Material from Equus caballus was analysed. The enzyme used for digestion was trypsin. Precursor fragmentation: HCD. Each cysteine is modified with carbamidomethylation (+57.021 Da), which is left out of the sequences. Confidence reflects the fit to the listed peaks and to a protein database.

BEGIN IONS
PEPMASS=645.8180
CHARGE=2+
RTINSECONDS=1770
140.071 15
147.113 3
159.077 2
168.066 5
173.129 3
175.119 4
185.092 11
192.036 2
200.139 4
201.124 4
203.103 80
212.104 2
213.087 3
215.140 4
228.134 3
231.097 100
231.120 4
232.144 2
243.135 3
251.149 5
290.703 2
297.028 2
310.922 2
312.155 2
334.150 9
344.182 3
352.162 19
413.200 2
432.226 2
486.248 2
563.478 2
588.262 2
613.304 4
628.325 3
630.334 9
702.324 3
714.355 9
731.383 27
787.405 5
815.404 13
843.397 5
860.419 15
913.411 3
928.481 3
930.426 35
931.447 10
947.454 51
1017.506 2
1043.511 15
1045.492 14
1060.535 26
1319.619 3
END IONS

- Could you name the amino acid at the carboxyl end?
  Asparagine, symbol N.

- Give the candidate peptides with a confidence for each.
  TEISETNRNIN
ID confidence: firm, 99%

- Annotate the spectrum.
  173.129 [internal IS-CO] | 201.124 [internal IS] | 203.103 [a2] | 213.087 [b2-H2O] | 215.140 [internal EI-CO] | 228.134 [y2-H2O] | 231.097 [b2] | 243.135 [internal EI] | 344.182 [b3] | 413.200 [b4-H2O] | 613.304 [y5-NH3] | 630.334 [y5] | 714.355 [y6-NH3] | 731.383 [y6] | 843.397 [y7-NH3] | 860.419 [y7] | 930.426 [y8-NH3] | 931.447 [b8] | 947.454 [y8] | 1043.511 [y9-NH3] | 1045.492 [b9] | 1060.535 [y9]